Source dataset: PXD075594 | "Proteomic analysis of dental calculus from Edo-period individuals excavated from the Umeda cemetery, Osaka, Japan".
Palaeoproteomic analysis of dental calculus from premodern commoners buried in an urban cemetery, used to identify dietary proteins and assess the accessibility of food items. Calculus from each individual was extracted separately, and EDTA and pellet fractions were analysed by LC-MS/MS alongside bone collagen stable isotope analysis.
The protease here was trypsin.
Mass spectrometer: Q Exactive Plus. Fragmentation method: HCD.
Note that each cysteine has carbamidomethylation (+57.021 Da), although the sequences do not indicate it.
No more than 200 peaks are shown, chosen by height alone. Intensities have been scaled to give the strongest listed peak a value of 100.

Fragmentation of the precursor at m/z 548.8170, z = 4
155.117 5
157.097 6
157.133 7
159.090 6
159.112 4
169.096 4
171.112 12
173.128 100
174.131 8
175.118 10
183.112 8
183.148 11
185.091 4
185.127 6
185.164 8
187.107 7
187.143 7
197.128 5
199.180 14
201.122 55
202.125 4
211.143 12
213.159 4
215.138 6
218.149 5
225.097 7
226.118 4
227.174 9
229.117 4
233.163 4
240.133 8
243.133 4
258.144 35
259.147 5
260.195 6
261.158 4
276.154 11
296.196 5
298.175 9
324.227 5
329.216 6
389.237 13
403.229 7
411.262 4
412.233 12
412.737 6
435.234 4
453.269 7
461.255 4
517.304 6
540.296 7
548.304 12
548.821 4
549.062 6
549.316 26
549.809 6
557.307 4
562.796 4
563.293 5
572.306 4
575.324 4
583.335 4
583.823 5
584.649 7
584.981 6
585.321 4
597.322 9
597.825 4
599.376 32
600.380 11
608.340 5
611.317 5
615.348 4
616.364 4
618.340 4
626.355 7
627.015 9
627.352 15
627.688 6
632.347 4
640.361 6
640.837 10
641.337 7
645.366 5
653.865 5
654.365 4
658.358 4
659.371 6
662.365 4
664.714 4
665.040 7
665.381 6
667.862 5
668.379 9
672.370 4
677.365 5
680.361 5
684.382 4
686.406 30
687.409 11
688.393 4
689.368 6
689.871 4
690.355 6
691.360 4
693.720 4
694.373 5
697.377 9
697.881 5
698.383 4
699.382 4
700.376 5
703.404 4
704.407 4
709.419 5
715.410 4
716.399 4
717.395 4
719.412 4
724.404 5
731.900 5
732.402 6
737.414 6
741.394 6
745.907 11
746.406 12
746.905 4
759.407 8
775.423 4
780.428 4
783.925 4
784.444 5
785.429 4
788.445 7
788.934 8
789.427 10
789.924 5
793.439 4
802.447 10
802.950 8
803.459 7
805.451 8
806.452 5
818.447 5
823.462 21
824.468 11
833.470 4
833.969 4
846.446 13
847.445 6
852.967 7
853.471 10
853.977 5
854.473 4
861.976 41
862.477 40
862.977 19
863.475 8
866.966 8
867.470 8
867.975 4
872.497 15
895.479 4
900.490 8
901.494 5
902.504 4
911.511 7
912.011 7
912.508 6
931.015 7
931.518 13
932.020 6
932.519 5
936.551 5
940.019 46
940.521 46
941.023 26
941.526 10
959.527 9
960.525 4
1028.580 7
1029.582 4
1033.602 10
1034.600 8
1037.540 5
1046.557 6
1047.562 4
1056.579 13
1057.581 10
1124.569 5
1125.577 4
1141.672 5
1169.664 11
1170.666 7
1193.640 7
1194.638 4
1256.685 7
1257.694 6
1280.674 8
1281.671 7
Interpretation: ISLGVGVERTFPLHSPIIEK - 0.99
Modifications: none; Elemental formula: C101H166N26O28; Share of listed intensity explained: 55%; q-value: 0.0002; Residues the ladder does not order: R9-F11, P16-I17, E19-K20
Peak assignments:
157.097 → GV internal
171.112 → LG internal
173.128 → a2
174.131 → a2+i
183.112 → b2-H2O
183.148 → PL-CO internal
185.091 → SP internal
199.180 → II-CO internal
201.122 → b2
202.125 → b2+i
211.143 → PL internal
215.138 → IE-CO internal
225.097 → HS internal
227.174 → II internal
229.117 → VE internal
243.133 → IE internal
258.144 → y2-H2O
259.147 → y2-H2O+i
276.154 → y2
296.196 → b3-H2O
298.175 → SPI internal
324.227 → PII internal
389.237 → y3
403.229 → y7-H2O^2
412.233 → y7^2
412.737 → y7^2+i
435.234 → PLHS internal
453.269 → PIIE internal
517.304 → y9^2
599.376 → y5
600.380 → y5+i
627.015 → y17^3
627.352 → y17^3+i
627.688 → y17^3+2i
632.347 → y11-H2O^2
645.366 → PLHSPI internal
664.714 → y18^3
686.406 → y6
687.409 → y6+i
693.720 → y19^3
719.412 → y12^2
737.414 → b8-H2O
775.423 → y13-NH3^2
783.925 → y13^2
805.451 → y7-H2O
806.452 → y7-H2O+i
823.462 → y7
824.468 → y7+i
833.470 → y14^2
833.969 → y14^2+i
852.967 → y15-H2O^2
853.471 → y15-NH3^2
853.977 → y15-NH3^2+i
854.473 → y15-NH3^2+2i
861.976 → y15^2
862.477 → y15^2+i
862.977 → y15^2+2i
863.475 → y15^2+3i
911.511 → y16^2
912.011 → y16^2+i
912.508 → y16^2+2i
931.015 → y17-H2O^2
931.518 → y17-NH3^2
932.020 → y17-NH3^2+i
932.519 → y17-NH3^2+2i
936.551 → y8
940.019 → y17^2
940.521 → y17^2+i
941.023 → y17^2+2i
941.526 → y17^2+3i
1033.602 → y9
1034.600 → y9+i
1256.685 → b12
1257.694 → b12+i